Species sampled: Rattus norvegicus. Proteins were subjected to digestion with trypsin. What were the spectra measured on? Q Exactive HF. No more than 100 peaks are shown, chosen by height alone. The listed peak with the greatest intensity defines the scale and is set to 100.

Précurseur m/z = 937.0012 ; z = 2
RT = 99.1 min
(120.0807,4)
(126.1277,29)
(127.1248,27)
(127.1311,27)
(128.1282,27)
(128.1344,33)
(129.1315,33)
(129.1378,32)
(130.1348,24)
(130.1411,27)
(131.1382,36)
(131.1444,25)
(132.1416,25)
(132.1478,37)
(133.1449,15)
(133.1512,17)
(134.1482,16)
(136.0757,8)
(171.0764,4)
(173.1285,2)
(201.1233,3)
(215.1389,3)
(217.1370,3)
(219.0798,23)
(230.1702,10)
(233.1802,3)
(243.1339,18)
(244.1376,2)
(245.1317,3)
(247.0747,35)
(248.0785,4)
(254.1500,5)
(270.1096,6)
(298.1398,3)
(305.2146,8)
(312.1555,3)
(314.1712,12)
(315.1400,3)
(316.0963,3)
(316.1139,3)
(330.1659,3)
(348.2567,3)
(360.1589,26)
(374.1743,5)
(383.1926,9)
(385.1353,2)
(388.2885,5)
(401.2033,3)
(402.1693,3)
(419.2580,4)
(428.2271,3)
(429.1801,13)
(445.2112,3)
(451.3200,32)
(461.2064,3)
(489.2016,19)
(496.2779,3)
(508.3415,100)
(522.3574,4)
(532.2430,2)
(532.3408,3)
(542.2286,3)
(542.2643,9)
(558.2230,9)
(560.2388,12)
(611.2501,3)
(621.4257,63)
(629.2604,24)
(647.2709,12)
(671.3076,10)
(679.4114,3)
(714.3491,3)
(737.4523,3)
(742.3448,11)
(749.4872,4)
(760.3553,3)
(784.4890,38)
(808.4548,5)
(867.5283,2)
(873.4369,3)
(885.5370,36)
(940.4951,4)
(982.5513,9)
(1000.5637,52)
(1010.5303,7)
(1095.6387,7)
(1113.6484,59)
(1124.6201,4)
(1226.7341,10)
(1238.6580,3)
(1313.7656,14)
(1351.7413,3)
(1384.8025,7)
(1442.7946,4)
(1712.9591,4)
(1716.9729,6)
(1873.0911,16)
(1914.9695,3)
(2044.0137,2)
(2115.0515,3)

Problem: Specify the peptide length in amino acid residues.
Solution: The peptide is 14 residues long.

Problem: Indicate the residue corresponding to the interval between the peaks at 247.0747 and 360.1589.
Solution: The observed gap, 113.0842, agrees with the residue mass of leucine or isoleucine (L/I), 113.0841.

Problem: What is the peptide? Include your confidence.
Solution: DMLEASILDTYLGK[+304.2071] (confident)

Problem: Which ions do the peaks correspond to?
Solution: {"508.3415": "y2", "621.4257": "y3", "1113.6484": "y7", "1000.5637": "y6", "784.4890": "y4", "132.1478": "reporter ion", "131.1382": "reporter ion", "885.5370": "y5", "247.0747": "b2", "129.1315": "reporter ion", "128.1344": "reporter ion", "451.3200": "y1", "129.1378": "reporter ion", "126.1277": "reporter ion", "128.1282": "reporter ion", "130.1411": "reporter ion", "127.1248": "reporter ion", "127.1311": "reporter ion", "360.1589": "b3", "131.1444": "reporter ion", "132.1416": "reporter ion", "629.2604": "b6-H2O", "130.1348": "reporter ion", "219.0798": "a2", "489.2016": "b4", "243.1339": "internal LE", "133.1512": "reporter ion", "134.1482": "reporter ion", "133.1449": "reporter ion", "1313.7656": "y9", "314.1712": "internal LEA", "560.2388": "b5", "647.2709": "b6", "742.3448": "b7-H2O", "1226.7341": "y8", "982.5513": "y6-H2O", "305.2146": "whole tag", "136.0757": "immonium Y", "1095.6387": "y7-H2O", "1384.8025": "y10", "374.1743": "internal MLE", "248.0785": "b2 M+1", "330.1659": "internal LDT", "245.1317": "internal ML", "217.1370": "internal ML-CO", "873.4369": "b8", "461.2064": "a4", "760.3553": "b7", "445.2112": "internal MLEA", "201.1233": "internal SI", "401.2033": "internal LEAS", "312.1555": "internal LDT-H2O", "215.1389": "internal LE-CO", "542.2286": "b5-H2O", "867.5283": "y5-H2O", "244.1376": "internal LE M+1", "532.2430": "a5", "173.1285": "internal SI-CO"}

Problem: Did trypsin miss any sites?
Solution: Missed sites: 0.

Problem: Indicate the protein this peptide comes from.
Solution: T-complex protein 1 subunit theta (Cct8, D4ACB8), residues 491 to 504.

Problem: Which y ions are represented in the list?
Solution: y1, y2, y3, y4, y5, y6, y7, y8, y9 and y10.

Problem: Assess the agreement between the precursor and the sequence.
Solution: The computed m/z is 937.0010; the error is therefore +0.2 ppm.